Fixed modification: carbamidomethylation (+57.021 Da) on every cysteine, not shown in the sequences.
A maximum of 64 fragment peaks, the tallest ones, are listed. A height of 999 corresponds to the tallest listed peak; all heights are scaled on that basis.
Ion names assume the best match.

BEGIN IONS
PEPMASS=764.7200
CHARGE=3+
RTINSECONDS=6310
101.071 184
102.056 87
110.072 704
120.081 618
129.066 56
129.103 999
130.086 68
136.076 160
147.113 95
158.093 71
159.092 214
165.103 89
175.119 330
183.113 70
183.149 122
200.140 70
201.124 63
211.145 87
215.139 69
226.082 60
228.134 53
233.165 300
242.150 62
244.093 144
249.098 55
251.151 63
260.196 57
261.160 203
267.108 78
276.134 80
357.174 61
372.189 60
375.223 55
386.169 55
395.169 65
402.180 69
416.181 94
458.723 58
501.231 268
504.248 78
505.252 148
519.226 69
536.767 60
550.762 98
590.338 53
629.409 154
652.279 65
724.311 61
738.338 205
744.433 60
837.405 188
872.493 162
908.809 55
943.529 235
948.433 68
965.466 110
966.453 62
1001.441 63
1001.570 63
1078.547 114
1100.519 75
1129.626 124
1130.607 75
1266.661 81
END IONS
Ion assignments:
* 175.12 = y1 +R
* 629.41 = y5
* 744.43 = y6 +D
* 872.49 = y7 +Q
* 943.53 = y8 +A
* 1129.63 = y9 +W
* 1266.66 = y10 +H
* 261.16 = b2 +FL
* 158.09 = y1-NH3
* 233.17 = a2
* 357.17 = int. QDL
* 395.17 = int. QEH
* 101.07 = imm(Q)
* 102.06 = imm(E)
* 110.07 = imm(H)
* 120.08 = imm(F)
* 159.09 = imm(W)
Candidate sequences:
1) FLIHEQ(deam)QEHWAQDLNKVR (low)
2) FLIHEQQ(deam)EHWAQDLNKVR (low)
3) FLIHEQQEHWAQDLNKVR picked at isotope +1 (very low)
Protein: 1-phosphatidylinositol 4,5-bisphosphate phosphodiesterase gamma-2 (PLCG2, P16885)
Residues: 249-266
Precursor neutral mass: 2291.138 Da

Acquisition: The sample under study is from Homo sapiens. Experimental condition: material: peripheral blood mononuclear cells; treatment: untreated control; extract: cytoplasmic proteins; method: LC-MS/MS, Q Exactive. Enzyme used for proteolysis: trypsin. Precursor fragmentation: HCD.